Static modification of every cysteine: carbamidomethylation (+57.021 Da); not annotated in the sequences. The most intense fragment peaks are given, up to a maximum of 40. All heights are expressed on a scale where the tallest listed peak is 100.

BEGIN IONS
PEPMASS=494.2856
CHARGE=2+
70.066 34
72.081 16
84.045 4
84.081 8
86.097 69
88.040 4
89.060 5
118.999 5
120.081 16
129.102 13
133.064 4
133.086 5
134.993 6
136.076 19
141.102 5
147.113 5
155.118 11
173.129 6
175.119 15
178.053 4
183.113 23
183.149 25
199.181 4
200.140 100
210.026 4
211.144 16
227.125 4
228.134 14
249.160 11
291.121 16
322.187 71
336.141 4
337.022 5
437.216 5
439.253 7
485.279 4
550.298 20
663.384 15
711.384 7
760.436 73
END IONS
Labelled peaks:
  70.066 Imm-P
  86.097 Imm-L/I
  88.040 Imm-D
  120.081 Imm-F
  175.119 y1
  183.149 internal LP-CO
  200.140 a2
  211.144 internal LP
  228.134 b2
  322.187 y2
  437.216 y3
  439.253 internal PLLD
  485.279 p-H2O++
  550.298 y4
  663.384 y5
  760.436 y6
Suggested sequence: NLPLLDFR - 99%
Calculated monoisotopic mass: 986.5549 Da
Intensity explained: 72%
Backbone bonds with an ion: 6 of 7
Source protein: Sphingosine-1-phosphate lyase (DPL1, Q05567)
Residues whose order the peaks leave open: N1-L2

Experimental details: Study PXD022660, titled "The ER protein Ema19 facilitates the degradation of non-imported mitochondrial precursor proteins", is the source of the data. Species listed for the study: Chlamydomonas reinhardtii and Saccharomyces cerevisiae. Conditions of this sample: material: cell lysate; medium: full medium with 2% glucose; extract: GFP-Trap co-immunoprecipitation, on-bead tryptic digest. The peptides come from proteins digested with trypsin. The measurements were made on Q Exactive HF. Fragments with a clear isotope pattern were recalculated as singly charged ions.